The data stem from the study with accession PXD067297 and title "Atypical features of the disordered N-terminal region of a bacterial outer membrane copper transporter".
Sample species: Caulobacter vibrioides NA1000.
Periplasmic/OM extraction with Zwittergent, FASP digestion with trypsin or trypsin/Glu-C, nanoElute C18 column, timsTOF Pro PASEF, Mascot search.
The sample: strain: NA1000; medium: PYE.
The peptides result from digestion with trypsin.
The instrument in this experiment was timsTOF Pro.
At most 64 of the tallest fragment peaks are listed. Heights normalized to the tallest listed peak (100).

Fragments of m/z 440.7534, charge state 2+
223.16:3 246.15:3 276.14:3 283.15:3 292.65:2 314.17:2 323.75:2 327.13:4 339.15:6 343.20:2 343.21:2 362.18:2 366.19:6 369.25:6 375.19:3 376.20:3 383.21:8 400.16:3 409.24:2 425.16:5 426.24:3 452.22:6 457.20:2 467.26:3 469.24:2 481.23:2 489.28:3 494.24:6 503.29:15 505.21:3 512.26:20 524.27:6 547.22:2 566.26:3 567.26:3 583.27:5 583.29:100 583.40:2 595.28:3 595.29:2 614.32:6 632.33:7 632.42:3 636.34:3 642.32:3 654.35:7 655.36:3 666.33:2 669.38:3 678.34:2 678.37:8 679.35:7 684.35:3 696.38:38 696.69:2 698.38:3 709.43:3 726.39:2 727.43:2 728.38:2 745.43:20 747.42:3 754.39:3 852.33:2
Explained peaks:
m/z 246.15: y2
m/z 283.15: y5-H2O++
m/z 314.17: int. IAE
m/z 366.19: y3-NH3
m/z 369.25: b4
m/z 383.21: y3
m/z 494.24: y4-H2O
m/z 512.26: y4
m/z 566.26: y5-NH3
m/z 583.29: y5
m/z 678.37: y6-H2O
m/z 679.35: y6-NH3
m/z 696.38: y6
Proposed peptide: ALIAEHAR
ID confidence: 99%
Elemental formula: C38H65N13O11
Monoisotopic mass: 879.4926 Da
Precursor mass error: -0.5 ppm
Bond coverage: 5 of 7
Measured neutral mass: 879.492 Da
Order not shown by the fragments: A1-L2, A7-R8